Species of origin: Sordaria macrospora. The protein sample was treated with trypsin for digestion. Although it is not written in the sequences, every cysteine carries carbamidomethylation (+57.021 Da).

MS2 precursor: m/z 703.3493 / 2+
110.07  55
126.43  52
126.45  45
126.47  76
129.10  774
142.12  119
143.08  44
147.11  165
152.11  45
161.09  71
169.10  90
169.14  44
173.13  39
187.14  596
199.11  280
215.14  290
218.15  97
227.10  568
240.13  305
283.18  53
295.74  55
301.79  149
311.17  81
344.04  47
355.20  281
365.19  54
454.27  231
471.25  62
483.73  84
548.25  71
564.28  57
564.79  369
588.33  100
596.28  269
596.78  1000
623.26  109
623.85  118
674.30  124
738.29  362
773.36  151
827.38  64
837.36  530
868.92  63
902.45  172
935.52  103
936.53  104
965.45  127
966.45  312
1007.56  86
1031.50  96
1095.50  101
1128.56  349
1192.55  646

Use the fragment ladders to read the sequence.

Precursor m/z 703.3493, charge 2+, neutral mass 1404.684 Da.

Beginning at water plus a proton (19.018), read the y ions from the C-terminus:
y1 147.11: +128.09 = K
y2 218.15: +71.04 = A
y3 365.19: +147.04 = M(+15.99)
y5 623.26: +258.07 = a mass that would fit E + E
y6 738.29: +115.03 = D
y7 837.36: +99.07 = V
y8 965.45: +128.09 = K
MH+ exceeds the last y ion by 440.24, corresponding to an open gap

Reading, N- to C-terminus: <440.24>KVD<258.07>M(ox)AK (unresolved stretches are given as masses).

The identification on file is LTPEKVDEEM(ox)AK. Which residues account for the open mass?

440.24: LTPE, 440.227 by calculation
258.07: EE, 258.085 by calculation
Its calculated mass is 1404.681 Da, and the precursor gives 1404.684.

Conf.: 0.99
Ion assignments: 129.10 [y1-H2O] | 147.11 [y1] | 187.14 [a2] | 215.14 [b2] | 218.15 [y2] | 355.20 [int. PEK] | 365.19 [y3] | 454.27 [int. PEKV] | 564.28 [y10-CH4SO^2+] | 596.28 [y10^2+] | 623.26 [y5] | 674.30 [y6-CH4SO] | 738.29 [y6] | 773.36 [y7-CH4SO] | 837.36 [y7] | 965.45 [y8]